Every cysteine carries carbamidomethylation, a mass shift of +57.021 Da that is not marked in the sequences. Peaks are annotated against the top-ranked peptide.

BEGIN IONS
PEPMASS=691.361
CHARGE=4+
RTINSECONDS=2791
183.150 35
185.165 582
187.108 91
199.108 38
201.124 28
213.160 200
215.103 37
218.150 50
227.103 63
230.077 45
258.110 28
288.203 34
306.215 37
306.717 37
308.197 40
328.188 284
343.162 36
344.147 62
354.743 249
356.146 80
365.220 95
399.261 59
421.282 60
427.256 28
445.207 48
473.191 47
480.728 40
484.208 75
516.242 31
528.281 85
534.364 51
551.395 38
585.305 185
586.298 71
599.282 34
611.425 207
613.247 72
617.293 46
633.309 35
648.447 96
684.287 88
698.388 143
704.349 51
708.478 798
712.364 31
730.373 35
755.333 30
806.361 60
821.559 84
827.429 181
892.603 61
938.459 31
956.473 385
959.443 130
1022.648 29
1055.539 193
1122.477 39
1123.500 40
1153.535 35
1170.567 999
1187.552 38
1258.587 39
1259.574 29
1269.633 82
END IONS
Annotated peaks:
ion	m/z
y2	288.203
y5	611.425
y5^2+	306.215
y6	708.478
y6^2+	354.743
y7	821.559
y8	892.603
b4	445.207
b5	516.242
b6	617.293
b7	730.373
b9	959.443
b11	1187.552
b12	1258.587
b6-H2O	599.282
b7-H2O	712.364
internal IPP	308.197
internal IND	343.162
internal DID	344.147
internal PEE	356.146
internal IPPL	421.282
internal PEEQ	484.208
internal PPLLL	534.364
internal PEEQE	613.247
internal PEEQEA	684.287
ID: SNKDATINDIDAPEEQEAIPPLLLR
Certainty: 0.99
Other contenders: n/a
Mods: none
Elemental formula: C119H196N32O43
Calculated mass: 2761.4134 Da
Backbone bonds with an ion: 12 of 24
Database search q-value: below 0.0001
Protein: ATP-dependent helicase NAM7 (NAM7, P30771)
Residues: 207-231

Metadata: Taxon: Saccharomyces cerevisiae. Digestion protease: trypsin.